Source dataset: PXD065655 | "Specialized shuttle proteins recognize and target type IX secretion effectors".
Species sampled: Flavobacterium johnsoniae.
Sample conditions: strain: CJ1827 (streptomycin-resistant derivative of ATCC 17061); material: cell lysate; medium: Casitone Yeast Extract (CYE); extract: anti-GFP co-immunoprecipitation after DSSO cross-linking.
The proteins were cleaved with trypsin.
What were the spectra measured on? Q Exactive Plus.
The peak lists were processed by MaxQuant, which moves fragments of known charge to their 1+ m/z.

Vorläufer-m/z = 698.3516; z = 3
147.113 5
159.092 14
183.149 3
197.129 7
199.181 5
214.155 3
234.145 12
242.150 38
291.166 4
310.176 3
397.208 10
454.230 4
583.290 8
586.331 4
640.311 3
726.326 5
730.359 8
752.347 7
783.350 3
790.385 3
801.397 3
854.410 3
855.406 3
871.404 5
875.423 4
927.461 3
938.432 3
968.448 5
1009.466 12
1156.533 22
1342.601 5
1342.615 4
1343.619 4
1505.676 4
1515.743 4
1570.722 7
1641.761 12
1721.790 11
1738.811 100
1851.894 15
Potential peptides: {"GAILPAGH[+57.0215]FANWAFWYSK": "moderate"}
Peak assignments: [(147.113, "y1"), (234.145, "y2"), (397.208, "y3"), (583.290, "y4"), (730.359, "y5"), (801.397, "y6"), (1570.722, "y12"), (1641.761, "y13"), (1738.811, "y14"), (1851.894, "y15"), (242.150, "b3"), (1721.790, "y14-NH3"), (214.155, "a3"), (159.092, "imm(W)")]